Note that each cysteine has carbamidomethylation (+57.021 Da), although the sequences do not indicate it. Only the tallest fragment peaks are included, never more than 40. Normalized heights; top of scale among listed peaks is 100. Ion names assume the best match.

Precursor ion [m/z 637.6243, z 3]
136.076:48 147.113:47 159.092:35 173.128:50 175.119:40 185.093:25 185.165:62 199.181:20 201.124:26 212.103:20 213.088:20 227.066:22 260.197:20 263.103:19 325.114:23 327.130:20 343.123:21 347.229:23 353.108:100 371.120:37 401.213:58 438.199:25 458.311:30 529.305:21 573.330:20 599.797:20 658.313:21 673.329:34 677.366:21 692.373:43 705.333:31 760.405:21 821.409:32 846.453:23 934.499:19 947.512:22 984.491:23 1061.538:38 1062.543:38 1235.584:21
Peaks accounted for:
y1	175.119
y3	401.213
y4	529.305
y5	692.373
y6	821.409
y7	934.499
y10	1235.584
b2	213.088
b3	327.130
a2	185.093
immonium Y	136.076
immonium W	159.092
Possible peptides:
  DPNYWDDALEYKPER [very strong, 99%]
Modified residues: none | Elemental formula: C86H119N21O29 | Calculated mass: 1909.8483 Da | Precursor mass error: +1.5 ppm | Explained intensity: 31% | Cleavages seen: 9 of 14 | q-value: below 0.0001 | Species: Glycine max | Measured neutral mass: 1909.851 Da | Residues whose order the peaks leave open: D1-P2, Y4-W5, D6-A8, P13-E14

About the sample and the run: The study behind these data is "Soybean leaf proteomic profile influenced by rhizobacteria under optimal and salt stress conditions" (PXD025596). Sample source (organism): Glycine max. Recorded for this sample: material: leaf; setting: growth chamber, vermiculite; time: 28 days after planting. The digest was prepared with trypsin. Instrument of acquisition: Q Exactive HF.